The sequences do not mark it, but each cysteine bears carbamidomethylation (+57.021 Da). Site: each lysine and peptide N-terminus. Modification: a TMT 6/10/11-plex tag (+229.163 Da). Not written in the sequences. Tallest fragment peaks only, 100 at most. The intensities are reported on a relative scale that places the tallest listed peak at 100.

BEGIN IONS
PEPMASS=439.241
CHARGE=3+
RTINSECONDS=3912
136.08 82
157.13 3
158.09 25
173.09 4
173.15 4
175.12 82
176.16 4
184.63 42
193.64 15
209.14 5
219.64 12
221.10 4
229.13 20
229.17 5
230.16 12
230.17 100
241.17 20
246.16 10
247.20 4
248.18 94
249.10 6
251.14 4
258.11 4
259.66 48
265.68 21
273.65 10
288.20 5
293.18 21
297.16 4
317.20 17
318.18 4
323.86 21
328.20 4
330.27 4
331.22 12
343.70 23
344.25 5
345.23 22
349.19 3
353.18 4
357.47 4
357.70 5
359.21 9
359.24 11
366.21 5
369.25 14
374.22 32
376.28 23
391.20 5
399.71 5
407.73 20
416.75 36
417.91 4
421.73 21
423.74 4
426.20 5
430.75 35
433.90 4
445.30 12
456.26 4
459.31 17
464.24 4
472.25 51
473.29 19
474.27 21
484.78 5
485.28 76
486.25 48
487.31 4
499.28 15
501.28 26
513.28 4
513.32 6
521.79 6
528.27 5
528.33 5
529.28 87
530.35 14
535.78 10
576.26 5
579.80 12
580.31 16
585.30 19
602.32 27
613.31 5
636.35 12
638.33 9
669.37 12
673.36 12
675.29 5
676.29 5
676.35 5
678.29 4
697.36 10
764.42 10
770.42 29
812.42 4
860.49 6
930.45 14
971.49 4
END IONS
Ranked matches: {"RCPAQEVAR": "99%"}
PTMs: only the fixed ones
Calculated mass: 1314.7029 Da
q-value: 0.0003
Protein: Interleukin-6 receptor subunit alpha (IL6R, P08887)
Protein's organism: Homo sapiens
Neutral mass: 1314.701 Da
Fragment matches: 175.12 y1, 246.16 y2, 345.23 y3, 474.27 y4, 602.32 y5, 673.36 y6, 770.42 y7, 930.45 y8, 193.64 b1²⁺, 273.65 b2²⁺, 357.70 b4²⁺, 421.73 b5²⁺, 971.49 b6, 486.25 b6²⁺, 535.78 b7²⁺, 158.09 y1-NH3, 229.13 y2-NH3, 328.20 y3-NH3, 456.26 y4-H2O, 585.30 y5-NH3, 529.28 b2-NH3, 697.36 b4-NH3, 349.19 b4-NH3²⁺, 297.16 PAQ internal, 426.20 PAQE internal, 230.17 intact tag

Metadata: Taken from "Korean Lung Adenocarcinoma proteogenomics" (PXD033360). The biological material was derived from Homo sapiens. Experimental condition: material: lung tissue; clinical group: never-smoker lung adenocarcinoma without EGFR or ALK alteration; extract: tryptic peptides, high-pH reversed-phase fraction, global proteome; fraction: 19. enzyme=trypsin. Mass spectrometer: Q Exactive. Fragmentation method: HCD.